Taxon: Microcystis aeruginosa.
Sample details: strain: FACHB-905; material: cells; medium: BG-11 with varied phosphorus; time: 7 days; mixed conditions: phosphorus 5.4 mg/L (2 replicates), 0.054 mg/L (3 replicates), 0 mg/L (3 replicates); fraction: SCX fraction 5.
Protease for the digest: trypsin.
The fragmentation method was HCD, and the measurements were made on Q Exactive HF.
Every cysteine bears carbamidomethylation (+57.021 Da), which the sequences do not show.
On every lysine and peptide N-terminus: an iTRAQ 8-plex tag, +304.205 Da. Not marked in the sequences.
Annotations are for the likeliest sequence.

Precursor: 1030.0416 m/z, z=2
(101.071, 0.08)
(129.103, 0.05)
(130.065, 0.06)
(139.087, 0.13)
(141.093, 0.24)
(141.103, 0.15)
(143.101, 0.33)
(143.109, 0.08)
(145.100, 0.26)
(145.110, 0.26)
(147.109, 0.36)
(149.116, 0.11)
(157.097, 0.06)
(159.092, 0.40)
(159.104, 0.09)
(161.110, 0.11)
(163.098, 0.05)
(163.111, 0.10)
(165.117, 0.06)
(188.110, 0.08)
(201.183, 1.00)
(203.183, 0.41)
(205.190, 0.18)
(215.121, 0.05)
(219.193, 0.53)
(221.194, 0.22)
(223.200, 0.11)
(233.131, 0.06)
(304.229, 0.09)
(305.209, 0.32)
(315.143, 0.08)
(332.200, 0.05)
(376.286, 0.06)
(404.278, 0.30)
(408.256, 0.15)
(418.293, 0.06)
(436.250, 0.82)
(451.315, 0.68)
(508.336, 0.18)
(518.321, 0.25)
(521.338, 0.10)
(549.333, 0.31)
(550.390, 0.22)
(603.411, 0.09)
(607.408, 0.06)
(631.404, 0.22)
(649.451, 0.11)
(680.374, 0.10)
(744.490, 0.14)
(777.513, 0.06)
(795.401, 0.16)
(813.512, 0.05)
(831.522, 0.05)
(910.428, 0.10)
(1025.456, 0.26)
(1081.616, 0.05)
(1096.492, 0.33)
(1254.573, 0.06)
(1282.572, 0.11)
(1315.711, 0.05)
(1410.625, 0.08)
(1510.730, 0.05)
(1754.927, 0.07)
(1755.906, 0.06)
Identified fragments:
mz,ion
101.071,Q immonium
159.092,W immonium
305.209,whole tag
408.256,a1
436.250,b1
451.315,y1
521.338,a2
549.333,b2
550.390,y2
649.451,y3
680.374,b3
777.513,y4
795.401,b4
910.428,b5
1025.456,b6
1096.492,b7
1254.573,a8
1282.572,b8
1410.625,b9
1510.730,y10
First choice: MIMDDDAWQVVK
Confidence: confident
Other contenders: none
PTMs: only the fixed ones
Formula: C77[13C]14H147N21[15N]2O26S2
Error: -2.6 ppm
Explained intensity: 39%
Backbone bonds with an ion: 11 of 11
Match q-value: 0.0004
Protein match: Transcription termination/antitermination protein NusG (nusG, B0JNQ3)
Position in protein: 88-99
Taxon: Microcystis aeruginosa
Order not fixed by the main ion series: none